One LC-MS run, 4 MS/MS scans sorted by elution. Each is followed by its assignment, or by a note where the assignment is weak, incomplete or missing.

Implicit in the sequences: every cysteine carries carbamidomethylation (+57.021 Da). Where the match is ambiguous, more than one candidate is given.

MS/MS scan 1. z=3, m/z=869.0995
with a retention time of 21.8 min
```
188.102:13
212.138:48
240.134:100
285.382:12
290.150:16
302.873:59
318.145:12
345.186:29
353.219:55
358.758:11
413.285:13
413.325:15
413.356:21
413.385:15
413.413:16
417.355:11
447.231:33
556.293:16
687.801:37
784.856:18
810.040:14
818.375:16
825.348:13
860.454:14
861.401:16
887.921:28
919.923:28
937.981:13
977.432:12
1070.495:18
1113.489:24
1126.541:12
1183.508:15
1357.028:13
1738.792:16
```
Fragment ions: none made
Suggested sequence: no confident match

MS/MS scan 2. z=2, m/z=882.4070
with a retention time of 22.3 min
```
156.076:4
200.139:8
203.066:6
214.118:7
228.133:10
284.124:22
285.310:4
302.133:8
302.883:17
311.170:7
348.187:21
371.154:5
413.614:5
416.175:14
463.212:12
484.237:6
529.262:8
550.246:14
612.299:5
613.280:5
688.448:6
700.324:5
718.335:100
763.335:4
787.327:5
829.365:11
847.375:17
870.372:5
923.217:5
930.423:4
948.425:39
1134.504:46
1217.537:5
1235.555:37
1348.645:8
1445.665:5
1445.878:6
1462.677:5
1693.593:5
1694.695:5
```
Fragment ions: y(4) (348.19); y(5) +D (463.21); y(6) +S (550.25); y(8) +PA (718.34); y(9) +E (847.38); y(10) +T (948.43); y(11) +W (1134.50); y(12) +T (1235.56); y(13) +L (1348.65); y(14) +N (1462.68); b(2) +DS (203.07); b(3) +V (302.13); b(4) +N (416.18); b(5) +L (529.26); y(8)-H2O (700.32); y(9)-H2O (829.37); y(10)-H2O (930.42); y(12)-H2O (1217.54); y(14)-NH3 (1445.67); b(3)-H2O (284.12); b(6)-H2O (612.30); b(6)-NH3 (613.28); internal NL-CO (200.14); internal VN (214.12); internal NL (228.13); internal PASD (371.15)
Suggested sequence: DSVNLTWTEPASDGGSK
Probability: 99%
PTMs: none
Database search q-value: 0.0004

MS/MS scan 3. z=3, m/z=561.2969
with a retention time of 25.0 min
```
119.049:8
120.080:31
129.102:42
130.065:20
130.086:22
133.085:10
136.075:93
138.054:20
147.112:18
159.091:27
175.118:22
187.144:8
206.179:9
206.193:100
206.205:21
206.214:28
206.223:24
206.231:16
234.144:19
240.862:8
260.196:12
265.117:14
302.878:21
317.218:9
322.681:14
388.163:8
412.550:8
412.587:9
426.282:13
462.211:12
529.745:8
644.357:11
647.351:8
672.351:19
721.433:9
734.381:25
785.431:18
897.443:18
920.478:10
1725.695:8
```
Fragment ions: y(1) +K (147.11); y(2) +S (234.14); y(5) +NWL (647.35); y(6) +S (734.38); y(7) +Y (897.44); b(4) (462.21); b(6) +PI (672.35); b(7) +L (785.43); y(1)-H2O (129.10); y(1)-NH3 (130.09); b(7)-CH4SO (721.43); a(6) (644.36); internal SNW (388.16); immonium Y (136.08); immonium W (159.09)
Suggested sequence: AM(+15.99)SRPILYSNWLSK
Probability: 98%
PTMs: oxidation on M2
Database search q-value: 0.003

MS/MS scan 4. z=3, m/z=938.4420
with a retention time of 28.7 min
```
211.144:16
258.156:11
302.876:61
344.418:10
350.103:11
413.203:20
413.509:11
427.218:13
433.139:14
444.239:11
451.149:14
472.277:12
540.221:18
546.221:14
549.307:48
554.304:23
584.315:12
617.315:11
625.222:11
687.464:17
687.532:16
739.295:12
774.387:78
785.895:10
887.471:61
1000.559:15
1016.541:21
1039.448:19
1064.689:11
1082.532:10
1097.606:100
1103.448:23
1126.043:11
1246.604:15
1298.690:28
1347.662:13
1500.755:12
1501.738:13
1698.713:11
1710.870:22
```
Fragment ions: y(4) (554.30); y(6) +GY (774.39); y(7) +L (887.47); y(7)^2 (444.24); y(8) +I (1000.56); y(9) +P (1097.61); y(9)^2 (549.31); y(12) +GGS (1298.69); y(14) +SD (1500.76); y(16) +PL (1710.87); b(3) +DSM(+15.99) (350.10); b(4) +T (451.15); b(9) (1103.45); y(10)-NH3^2 (584.32); b(4)-H2O (433.14); b(5)-H2O (546.22); b(9)-CH4SO (1039.45); b(16)-H2O (1698.71); internal PL (211.14); internal PLSD (413.20); internal EPLS (427.22); internal SWHE (540.22)
Suggested sequence: DSM(+15.99)TISWHEPLSDGGSPILGYHIER
Probability: 90%
PTMs: oxidation on M3
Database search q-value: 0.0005

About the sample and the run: The analysed material came from Mus musculus. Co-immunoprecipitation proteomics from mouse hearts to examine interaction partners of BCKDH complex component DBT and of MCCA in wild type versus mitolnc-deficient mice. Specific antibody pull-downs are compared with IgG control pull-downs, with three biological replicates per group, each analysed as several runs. Conditions of this sample: treatment: anti-MCCA antibody pull-down. For digestion, trypsin was used. Instrument = Q Exactive; fragmentation = HCD.